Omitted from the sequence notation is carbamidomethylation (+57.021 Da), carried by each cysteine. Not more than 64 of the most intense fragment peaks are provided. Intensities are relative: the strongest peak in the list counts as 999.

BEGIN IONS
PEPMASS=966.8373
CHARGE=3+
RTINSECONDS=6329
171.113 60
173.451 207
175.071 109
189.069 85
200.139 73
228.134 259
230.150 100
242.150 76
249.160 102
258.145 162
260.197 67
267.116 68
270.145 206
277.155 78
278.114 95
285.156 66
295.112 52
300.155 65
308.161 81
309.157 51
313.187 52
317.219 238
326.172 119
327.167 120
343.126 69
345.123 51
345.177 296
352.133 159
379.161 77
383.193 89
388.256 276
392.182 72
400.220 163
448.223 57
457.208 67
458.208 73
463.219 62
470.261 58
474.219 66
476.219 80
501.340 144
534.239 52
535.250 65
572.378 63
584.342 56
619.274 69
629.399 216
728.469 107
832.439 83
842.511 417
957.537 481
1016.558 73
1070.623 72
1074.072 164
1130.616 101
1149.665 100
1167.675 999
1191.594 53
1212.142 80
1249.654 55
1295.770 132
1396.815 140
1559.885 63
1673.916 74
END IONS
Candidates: {"SSIGMYLDTSGINYTKPIN(deam)NVGALAGLK": 0.95}
PTMs: deamidation on N19
Calculated mass: 2897.4845 Da
Precursor error: +1.9 ppm
Explained intensity: 82%
Measured neutral mass: 2897.490 Da
Assignments:
- int(IG), 171.113
- b2, 175.071
- int(GM), 189.069
- int(IN-CO), 200.139
- int(IN), 228.134
- int(TK), 230.150
- int(GAL), 242.150
- int(YL-CO), 249.160
- int(SIG), 258.145
- y2, 260.197
- int(MY-CO), 267.116
- b3-H2O, 270.145
- int(YL), 277.155
- int(NY), 278.114
- int(GIN), 285.156
- int(MY), 295.112
- int(GALA), 313.187
- y3, 317.219
- int(PIN(deam)), 326.172
- b4-H2O, 327.167
- b4, 345.177
- int(GMY), 352.133
- int(NYT), 379.161
- y4, 388.256
- int(YLD), 392.182
- a5, 448.223
- b5-H2O, 458.208
- b5, 476.219
- y5, 501.340
- y6, 572.378
- y12++, 584.342
- y7, 629.399
- y8, 728.469
- y9, 842.511
- y10, 957.537
- y20++, 1016.558
- y11, 1070.623
- y21++, 1074.072
- y22++, 1130.616
- y12, 1167.675
- y23++, 1212.142
- y13, 1295.770
- y14, 1396.815
- y15, 1559.885
- y16, 1673.916

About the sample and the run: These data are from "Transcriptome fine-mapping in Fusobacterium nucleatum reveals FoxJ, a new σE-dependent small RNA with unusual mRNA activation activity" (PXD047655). The sample under study is from Fusobacterium nucleatum subsp. nucleatum ATCC 23726. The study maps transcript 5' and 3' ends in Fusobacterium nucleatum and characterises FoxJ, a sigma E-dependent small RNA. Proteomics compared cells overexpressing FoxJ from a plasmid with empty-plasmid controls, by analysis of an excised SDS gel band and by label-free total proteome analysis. Sample conditions: strain: ATCC 23726; material: cells; genome: NZ_CP028109.1. Peptides were produced with trypsin as the protease. These are HCD spectra acquired on Orbitrap Fusion.